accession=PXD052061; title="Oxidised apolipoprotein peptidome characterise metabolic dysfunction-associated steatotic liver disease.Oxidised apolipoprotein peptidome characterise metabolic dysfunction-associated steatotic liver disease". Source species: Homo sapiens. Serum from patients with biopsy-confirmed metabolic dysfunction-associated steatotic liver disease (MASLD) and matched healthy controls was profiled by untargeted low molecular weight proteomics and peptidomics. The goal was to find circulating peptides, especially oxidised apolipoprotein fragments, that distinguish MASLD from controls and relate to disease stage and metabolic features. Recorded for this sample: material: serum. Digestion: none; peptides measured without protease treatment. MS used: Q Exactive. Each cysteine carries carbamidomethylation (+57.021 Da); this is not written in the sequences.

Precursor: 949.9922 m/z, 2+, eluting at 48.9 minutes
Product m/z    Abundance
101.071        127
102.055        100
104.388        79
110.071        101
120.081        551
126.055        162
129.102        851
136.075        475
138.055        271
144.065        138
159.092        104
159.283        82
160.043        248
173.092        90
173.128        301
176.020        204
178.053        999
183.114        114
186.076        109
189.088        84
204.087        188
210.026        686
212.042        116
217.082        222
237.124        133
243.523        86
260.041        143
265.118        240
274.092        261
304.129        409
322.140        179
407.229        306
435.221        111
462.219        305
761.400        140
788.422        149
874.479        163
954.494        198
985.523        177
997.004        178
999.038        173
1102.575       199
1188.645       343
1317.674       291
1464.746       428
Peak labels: 462.22 y4+, 761.40 y7+ +SVL, 874.48 y8+ +L, 1317.67 y12+, 1464.75 y13+ +F, 265.12 b2+ +YT, 322.14 b3+ +G, 435.22 b4+ +I, 304.13 b3-H2O+, 237.12 a2+, 407.23 a4+, 101.07 imm. Q, 102.06 imm. E, 120.08 imm. F, 136.08 imm. Y
Suggested sequence: YTGIFTDQVLSVLKGEE
How sure: highly likely, 90%
Next best: n/a
Modifications: none; Chemical formula: C86H135N19O29; Calculated mass: 1897.9673 Da; Matched intensity: 36%; Backbone bonds with an ion: 7 of 16; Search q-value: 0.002; Taxon: Homo sapiens